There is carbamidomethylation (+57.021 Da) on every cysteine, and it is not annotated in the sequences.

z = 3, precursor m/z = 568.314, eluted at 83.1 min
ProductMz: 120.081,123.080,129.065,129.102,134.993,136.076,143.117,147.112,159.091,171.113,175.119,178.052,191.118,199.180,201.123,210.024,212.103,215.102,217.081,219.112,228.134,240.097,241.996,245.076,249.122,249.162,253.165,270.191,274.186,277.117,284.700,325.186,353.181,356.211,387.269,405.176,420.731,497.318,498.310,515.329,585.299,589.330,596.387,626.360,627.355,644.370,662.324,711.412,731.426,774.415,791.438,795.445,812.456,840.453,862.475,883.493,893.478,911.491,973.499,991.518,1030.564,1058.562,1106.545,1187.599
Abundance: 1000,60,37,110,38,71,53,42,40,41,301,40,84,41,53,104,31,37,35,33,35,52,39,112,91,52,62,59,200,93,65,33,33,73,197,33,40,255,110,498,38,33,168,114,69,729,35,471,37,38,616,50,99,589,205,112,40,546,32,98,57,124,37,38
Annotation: {"immonium F": 120.081, "y1": 175.119, "internal AF-CO": 191.118, "internal VD": 215.102, "internal DE-CO": 217.081, "internal AF": 219.112, "internal LN": 228.134, "internal DE": 245.076, "internal FE-CO": 249.122, "b4++": 249.162, "b2-NH3": 253.165, "b2": 270.191, "y2": 274.186, "internal FE": 277.117, "b6++": 356.211, "y3": 387.269, "internal FEQ": 405.176, "b7++": 420.731, "b4": 497.318, "y4": 515.329, "b10-H2O++": 585.299, "b5": 596.387, "y5-H2O": 626.360, "y5": 644.370, "b6": 711.412, "y6-NH3": 774.415, "y6": 791.438, "a7": 812.456, "b7": 840.453, "y7": 862.475, "a8": 883.493, "b8-H2O": 893.478, "b8": 911.491, "y8-H2O": 973.499, "y8": 991.518, "a9": 1030.564, "b9": 1058.562, "y9": 1106.545, "b10": 1187.599}
Ranked matches:
1) LRLNVDEAFEQLVR selected as M+1 (0.90)
Molecular formula: C75H124N22O23
Calculated mass: 1700.9210 Da
Matched intensity: 85%
Protein's organism: Homo sapiens
Neutral mass: 1701.920 Da (M+1 peak)
Stretches of unproven order: L1-R2, L3-N4

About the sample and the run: The sample derives from Homo sapiens. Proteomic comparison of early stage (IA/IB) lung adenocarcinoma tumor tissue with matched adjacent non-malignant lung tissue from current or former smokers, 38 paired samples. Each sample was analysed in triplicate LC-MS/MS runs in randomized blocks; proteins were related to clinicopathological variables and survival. Recorded for this sample: material: lung tissue; clinical group: lung adenocarcinoma tumor; method: nanoLC-MS/MS, Q Exactive Plus, data-dependent, label-free. The protease here was trypsin. The peptide ions were fragmented by HCD.